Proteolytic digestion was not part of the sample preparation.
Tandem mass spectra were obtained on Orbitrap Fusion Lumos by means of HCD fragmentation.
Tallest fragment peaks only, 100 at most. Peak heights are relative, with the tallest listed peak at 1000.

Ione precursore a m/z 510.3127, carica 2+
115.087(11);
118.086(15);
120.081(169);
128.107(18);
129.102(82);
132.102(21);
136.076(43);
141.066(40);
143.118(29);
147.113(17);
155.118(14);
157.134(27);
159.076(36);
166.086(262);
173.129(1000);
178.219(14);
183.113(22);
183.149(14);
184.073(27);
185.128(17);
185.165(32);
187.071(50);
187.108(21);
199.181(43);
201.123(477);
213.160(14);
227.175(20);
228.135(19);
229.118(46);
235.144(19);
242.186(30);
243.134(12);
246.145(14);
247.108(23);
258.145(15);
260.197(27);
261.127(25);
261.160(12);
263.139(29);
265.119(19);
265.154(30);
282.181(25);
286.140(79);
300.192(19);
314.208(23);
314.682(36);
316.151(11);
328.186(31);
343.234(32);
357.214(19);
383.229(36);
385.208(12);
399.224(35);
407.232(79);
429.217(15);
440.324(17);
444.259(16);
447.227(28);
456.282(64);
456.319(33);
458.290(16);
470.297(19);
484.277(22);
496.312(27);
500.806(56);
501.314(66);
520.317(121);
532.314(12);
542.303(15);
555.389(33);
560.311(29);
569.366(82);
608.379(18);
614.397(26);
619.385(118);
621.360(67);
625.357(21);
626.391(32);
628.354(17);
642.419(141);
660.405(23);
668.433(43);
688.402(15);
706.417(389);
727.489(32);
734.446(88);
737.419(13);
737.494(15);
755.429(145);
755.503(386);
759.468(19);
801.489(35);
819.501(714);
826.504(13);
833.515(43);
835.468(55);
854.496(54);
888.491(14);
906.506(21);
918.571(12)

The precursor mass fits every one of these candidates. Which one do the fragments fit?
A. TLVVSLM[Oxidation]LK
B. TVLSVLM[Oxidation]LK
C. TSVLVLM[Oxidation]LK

Answer: B (TVLSVLM[Oxidation]LK). Matched b and y ions per candidate: 7 for A, 10 for B and 6 for C.

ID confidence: 99%
Matched peaks: a2 173.129; y7 819.501; b2 201.123; y6 706.417; y7-CH4SO 755.503; y6-CH4SO 642.419; y4 520.317; y5 619.385; y1-H2O 129.102; y3 407.232; b4-H2O 383.229; y7-H2O 801.489; y4-CH4SO 456.319; y5-CH4SO 555.389; y3-CH4SO 343.234; int(VL-CO) 185.165; y2-H2O 242.186; int(SVLM[Oxidation]) 447.227; y2 260.197; int(LM[Oxidation]) 261.127; int(VLS-H2O) 282.181; b3 314.208; b2-H2O 183.113; int(SV) 187.108; int(VLS) 300.192; y1 147.113; y6-H2O 688.402; int(VL) 213.160; y8 918.571
Probable co-eluting peptide: ADVLKVEVF [z=2] - y1 166.086; b2 187.071; y2 265.154; b3 286.140; b4 399.224; y5 621.360; b6 626.391; y6 734.446; b7 755.429; y7 833.515; b8 854.496